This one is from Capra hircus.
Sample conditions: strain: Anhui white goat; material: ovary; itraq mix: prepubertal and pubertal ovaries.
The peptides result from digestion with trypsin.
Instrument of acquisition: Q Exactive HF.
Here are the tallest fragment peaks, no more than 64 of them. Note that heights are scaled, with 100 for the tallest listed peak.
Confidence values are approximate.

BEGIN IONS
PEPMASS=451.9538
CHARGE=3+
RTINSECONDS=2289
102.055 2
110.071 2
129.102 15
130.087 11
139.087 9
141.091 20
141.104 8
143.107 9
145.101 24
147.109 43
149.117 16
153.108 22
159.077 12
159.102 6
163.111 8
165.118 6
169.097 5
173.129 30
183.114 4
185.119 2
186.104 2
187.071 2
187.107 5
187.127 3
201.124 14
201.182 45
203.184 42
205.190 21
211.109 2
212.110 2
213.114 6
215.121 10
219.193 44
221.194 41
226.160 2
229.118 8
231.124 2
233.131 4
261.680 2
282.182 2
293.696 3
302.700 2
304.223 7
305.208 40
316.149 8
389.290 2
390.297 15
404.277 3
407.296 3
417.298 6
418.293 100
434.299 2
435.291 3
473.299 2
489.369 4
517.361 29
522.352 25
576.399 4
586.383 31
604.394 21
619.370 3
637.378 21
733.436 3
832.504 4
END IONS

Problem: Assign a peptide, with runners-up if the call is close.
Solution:
1. (+304.21)-IVSLDAK(+304.21) [confident]

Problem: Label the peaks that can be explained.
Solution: 226.160 = y1²⁺ | 261.680 = y2²⁺ | 305.208 = intact tag | 316.149 = internal SLD | 390.297 = a1 | 418.293 = b1 | 489.369 = a2 | 517.361 = b2 | 522.352 = y2 | 576.399 = a3 | 586.383 = b3-H2O | 604.394 = b3 | 619.370 = y3-H2O | 637.378 = y3 | 733.436 = y4-NH3 | 832.504 = b5

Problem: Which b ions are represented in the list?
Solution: b1, b2, b3 and b5.

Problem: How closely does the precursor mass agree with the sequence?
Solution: The m/z calculates to 451.9569, so the error is -6.9 ppm.

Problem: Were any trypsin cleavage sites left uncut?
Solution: No missed cleavages.

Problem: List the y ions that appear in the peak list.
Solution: y1, y2 and y3.